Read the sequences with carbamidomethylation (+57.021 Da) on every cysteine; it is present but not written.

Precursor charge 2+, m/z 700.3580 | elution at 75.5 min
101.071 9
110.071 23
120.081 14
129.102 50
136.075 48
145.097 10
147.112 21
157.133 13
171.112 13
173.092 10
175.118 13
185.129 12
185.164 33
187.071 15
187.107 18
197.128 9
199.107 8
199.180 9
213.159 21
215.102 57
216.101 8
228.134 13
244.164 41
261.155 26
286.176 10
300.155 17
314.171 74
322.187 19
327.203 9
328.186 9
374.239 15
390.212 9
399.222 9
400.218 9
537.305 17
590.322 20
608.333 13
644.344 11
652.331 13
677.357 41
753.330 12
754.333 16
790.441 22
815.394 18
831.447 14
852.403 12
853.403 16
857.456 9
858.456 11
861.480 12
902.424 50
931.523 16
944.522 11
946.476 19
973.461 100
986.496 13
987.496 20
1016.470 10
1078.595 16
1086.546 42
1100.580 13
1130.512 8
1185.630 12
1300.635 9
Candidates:
* VDVIASYDYLNK (confident, 99%)
Share of listed intensity explained: 53%
Precursor neutral mass: 1398.701 Da
Assignments: y1-H2O = 129.102, Y immonium = 136.075, y1 = 147.112, internal IA-CO = 157.133, internal IA = 185.129, internal VI-CO = 185.164, a2 = 187.107, internal VI = 213.159, b2 = 215.102, internal LN = 228.134, y2 = 261.155, a3 = 286.176, b3 = 314.171, internal DVI = 328.186, y3 = 374.239, internal DVIA = 399.222, y4 = 537.305, y5 = 652.331, y6 = 815.394, y7 = 902.424, y8 = 973.461, y9 = 1086.546, y11 = 1300.635

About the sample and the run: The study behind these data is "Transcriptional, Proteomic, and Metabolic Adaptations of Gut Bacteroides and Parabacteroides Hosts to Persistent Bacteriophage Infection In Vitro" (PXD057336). Protein cleavage by trypsin. Instrument = Orbitrap Exploris 480; fragmentation = HCD.